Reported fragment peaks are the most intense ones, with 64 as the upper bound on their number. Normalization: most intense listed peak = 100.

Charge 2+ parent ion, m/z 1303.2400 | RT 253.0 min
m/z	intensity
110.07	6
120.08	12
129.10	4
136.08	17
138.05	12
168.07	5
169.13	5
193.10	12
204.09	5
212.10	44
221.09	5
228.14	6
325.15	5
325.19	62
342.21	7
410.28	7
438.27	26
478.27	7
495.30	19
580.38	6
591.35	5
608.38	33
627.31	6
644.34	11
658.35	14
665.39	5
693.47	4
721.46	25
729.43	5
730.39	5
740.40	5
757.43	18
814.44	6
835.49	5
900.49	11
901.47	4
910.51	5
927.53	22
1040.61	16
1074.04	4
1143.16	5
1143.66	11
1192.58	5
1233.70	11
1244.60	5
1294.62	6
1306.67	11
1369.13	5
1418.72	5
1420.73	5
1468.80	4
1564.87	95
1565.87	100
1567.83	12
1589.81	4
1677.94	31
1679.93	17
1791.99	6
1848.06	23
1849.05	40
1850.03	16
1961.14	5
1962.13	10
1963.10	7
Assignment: GYVPNLLGIIPYAGIDLAVYELLK selected as M+1 [90%]
PTMs: none
Elemental formula: C126H198N26O33
Monoisotopic mass: 2603.4615 Da
Matched intensity: 62%
Bonds covered: 10 of 23
Residues the ladder does not order: G1-Y2, P4-L6, P11-A13, G14-L17, A18-V19, Y20-K24
Interpreted peaks:
665.39  y5
835.49  y7
1233.70  y11
1564.87  y14
1677.94  y15
1848.06  y17
1961.14  y18
1143.16  y21^2+
221.09  b2
644.34  b6
757.43  b7
814.44  b8
927.53  b9
1040.61  b10
129.10  y1-18
627.31  b6-17
740.40  b7-17
910.51  b9-17
193.10  a2
729.43  a7
325.19  internal PNL
438.27  internal PNLL
495.30  internal PNLLG
608.38  internal PNLLGI
136.08  immonium Y
1143.66  y21^2+ iso1
1565.87  y14 iso1
1962.13  y18 iso1

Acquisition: Sample species: Homo sapiens. Sample conditions: material: cells; extract: HLA class I bound peptides (immunoprecipitation); fraction: SCX fraction 3. Tandem mass spectra were obtained by HCD.